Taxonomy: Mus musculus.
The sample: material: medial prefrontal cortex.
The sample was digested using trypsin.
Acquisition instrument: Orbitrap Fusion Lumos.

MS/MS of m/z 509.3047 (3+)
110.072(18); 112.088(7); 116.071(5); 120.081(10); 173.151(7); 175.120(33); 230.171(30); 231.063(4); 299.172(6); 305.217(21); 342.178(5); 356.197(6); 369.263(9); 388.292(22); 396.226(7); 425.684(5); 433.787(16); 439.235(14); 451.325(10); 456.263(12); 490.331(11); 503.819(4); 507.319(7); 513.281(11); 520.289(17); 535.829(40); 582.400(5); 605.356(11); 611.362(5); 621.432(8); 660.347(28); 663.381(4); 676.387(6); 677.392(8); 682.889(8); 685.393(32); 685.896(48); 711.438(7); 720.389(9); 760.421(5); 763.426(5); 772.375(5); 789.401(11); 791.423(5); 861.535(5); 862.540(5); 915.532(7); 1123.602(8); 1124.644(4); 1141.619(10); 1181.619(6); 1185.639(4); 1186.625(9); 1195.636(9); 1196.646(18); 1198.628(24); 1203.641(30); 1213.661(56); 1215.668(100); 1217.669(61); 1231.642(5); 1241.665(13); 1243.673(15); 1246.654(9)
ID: [TMTpro]-K[TMTpro]EFGPPSR
ID confidence: 99%
Mods: a TMTpro tag on the N-terminus and a TMTpro tag on K1 | Calculated mass: 1524.8910 Da | Precursor error: +0.9 ppm | Bonds covered: 5 of 7 | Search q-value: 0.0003 | Species: Mus musculus | Measured neutral mass: 1524.892 Da | Order not fixed by the main ion series: P5-S7
Interpreted peaks: 112.088 [Imm-R-NH3], 120.081 [Imm-F], 175.120 [y1], 305.217 [whole tag], 342.178 [y3-NH3], 369.263 [b1^2], 433.787 [b2^2], 439.235 [y4-NH3], 456.263 [y4], 507.319 [b3^2], 513.281 [y5], 535.829 [b4^2], 660.347 [y6], 772.375 [y7-NH3], 789.401 [y7]